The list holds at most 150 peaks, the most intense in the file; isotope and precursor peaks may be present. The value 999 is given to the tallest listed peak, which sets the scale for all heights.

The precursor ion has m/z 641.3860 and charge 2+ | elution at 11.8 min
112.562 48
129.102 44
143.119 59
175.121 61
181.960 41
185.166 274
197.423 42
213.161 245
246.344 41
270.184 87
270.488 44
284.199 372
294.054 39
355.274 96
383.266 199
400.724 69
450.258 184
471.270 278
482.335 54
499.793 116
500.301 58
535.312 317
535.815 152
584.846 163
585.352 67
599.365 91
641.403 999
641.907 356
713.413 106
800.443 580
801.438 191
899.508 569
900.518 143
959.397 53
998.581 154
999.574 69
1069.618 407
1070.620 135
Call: IVAVVSNKPQAR
Probability correct: 0.99
Molecular formula: C56H100N18O16
Precursor mass error: +0.8 ppm
Explained intensity: 70%
Protein: Phosphoribosylglycinamide formyltransferase (purN, A0A4V0YQD4)
Protein positions: 32-43
Neutral mass: 1280.757 Da
Residues the ladder does not order: P9-A11
Peak annotations:
m/z 175.121: y1 +R
m/z 471.270: y4 +PQA
m/z 599.365: y5 +K
m/z 713.413: y6 +N
m/z 800.443: y7 +S
m/z 400.724: y7 2+
m/z 899.508: y8 +V
m/z 450.258: y8 2+
m/z 998.581: y9 +V
m/z 499.793: y9 2+
m/z 1069.618: y10 +A
m/z 535.312: y10 2+
m/z 584.846: y11 2+ +V
m/z 213.161: b2 +IV
m/z 284.199: b3 +A
m/z 383.266: b4 +V
m/z 482.335: b5 +V
m/z 185.166: a2
m/z 355.274: a4
m/z 270.184: int(VAV)
m/z 535.815: y10 2+ iso1
m/z 585.352: y11 2+ iso1
m/z 900.518: y8 iso1
m/z 1070.620: y10 iso1

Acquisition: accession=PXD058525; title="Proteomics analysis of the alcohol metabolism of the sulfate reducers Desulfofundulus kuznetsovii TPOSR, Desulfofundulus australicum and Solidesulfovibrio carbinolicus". Experimental condition: material: cells; genotype: wild type; treatment: electron donor: methanol; dose: 20 mM; medium: sulfate basal medium with cobalt and vitamin B12; time: mid-exponential phase. Proteins were digested with trypsin. Instrument = Orbitrap Exploris 480; fragmentation = HCD.